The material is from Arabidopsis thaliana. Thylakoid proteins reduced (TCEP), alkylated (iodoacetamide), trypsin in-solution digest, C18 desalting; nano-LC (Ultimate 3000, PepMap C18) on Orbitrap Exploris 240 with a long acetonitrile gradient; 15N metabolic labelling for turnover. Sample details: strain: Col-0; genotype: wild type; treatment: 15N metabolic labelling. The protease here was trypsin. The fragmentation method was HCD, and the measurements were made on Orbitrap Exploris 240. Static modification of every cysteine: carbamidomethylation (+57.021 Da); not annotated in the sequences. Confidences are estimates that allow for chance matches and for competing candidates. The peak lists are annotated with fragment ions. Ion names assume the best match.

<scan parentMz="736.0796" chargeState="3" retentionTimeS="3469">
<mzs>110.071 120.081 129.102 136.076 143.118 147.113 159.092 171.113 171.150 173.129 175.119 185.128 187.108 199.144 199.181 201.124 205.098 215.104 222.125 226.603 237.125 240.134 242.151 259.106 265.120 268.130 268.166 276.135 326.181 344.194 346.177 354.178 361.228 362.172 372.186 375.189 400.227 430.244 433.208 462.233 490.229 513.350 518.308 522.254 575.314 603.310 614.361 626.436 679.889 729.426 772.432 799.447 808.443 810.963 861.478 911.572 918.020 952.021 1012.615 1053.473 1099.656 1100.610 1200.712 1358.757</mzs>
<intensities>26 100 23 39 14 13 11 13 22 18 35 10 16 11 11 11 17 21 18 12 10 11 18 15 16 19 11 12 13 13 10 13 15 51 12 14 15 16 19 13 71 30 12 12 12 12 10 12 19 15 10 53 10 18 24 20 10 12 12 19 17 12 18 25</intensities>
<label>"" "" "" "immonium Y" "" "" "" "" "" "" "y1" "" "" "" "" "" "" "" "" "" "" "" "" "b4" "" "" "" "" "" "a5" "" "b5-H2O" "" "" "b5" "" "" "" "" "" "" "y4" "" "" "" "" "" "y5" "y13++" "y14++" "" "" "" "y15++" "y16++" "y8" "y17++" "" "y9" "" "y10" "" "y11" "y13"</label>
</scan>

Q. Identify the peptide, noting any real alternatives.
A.
- GGGSLLTYVSATSTGEVLPIKR (near certain, 99%)

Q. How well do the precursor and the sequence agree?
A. Calculation gives m/z 736.0741, hence an error of +7.5 ppm.